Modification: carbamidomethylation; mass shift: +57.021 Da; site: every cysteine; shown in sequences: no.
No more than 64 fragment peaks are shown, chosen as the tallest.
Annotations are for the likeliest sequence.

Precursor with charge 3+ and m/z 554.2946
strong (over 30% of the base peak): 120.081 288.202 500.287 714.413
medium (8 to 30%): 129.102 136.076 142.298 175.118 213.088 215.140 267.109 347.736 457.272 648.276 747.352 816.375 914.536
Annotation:
120.081 immonium F
175.118 y1
213.088 internal PD
215.140 internal LT
267.109 b2
288.202 y2
500.287 y4
648.276 b5
714.413 y6
747.352 b6
816.375 b7-H2O
914.536 y8
Sequence: EHSFFVSLTLPDLR (99%)
Modifications: none; Theoretical neutral mass: 1659.8621 Da; Error: -0.1 ppm; Explained intensity: 85%; Bonds covered: 7 of 13; Organism: Aspergillus brasiliensis; Order taken from the database: E1-H2, S3-F5, S7-L8, T9-L10, P11-D12

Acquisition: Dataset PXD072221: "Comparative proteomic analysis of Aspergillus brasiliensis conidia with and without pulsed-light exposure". Organism(s): Aspergillus brasiliensis CBS 101740. Sample details: strain: CBS 101740; material: conidia; treatment: untreated control; dose: 0 J/cm2. Proteins were digested with trypsin. Source instrument: Q Exactive HF.